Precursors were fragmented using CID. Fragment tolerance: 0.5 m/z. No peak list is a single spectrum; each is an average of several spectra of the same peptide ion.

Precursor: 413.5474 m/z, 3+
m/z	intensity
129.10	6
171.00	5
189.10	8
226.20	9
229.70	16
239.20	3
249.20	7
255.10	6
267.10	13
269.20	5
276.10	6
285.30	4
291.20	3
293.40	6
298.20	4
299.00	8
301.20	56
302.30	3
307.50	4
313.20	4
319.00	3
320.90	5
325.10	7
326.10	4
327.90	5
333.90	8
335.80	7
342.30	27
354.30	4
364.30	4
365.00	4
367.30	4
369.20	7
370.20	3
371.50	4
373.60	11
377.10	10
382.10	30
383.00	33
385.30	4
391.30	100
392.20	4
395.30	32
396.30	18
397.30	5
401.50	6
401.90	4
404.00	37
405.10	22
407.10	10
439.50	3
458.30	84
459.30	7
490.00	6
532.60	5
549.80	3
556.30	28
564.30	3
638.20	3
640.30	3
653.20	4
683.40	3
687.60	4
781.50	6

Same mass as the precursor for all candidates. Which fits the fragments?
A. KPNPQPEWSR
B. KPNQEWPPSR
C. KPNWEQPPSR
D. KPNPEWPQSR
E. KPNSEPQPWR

The answer is E.

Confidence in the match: 0.99
Peak identities:
458.30 → y3 +PWR
229.70 → y3++
683.40 → y5 +PQ
342.30 → y5++
407.10 → y6++ +E
226.20 → b2 +KP
556.30 → b5 +NSE
781.50 → b7 +PQ
391.30 → b7++
382.10 → b7-H2O++
459.30 → y3 13C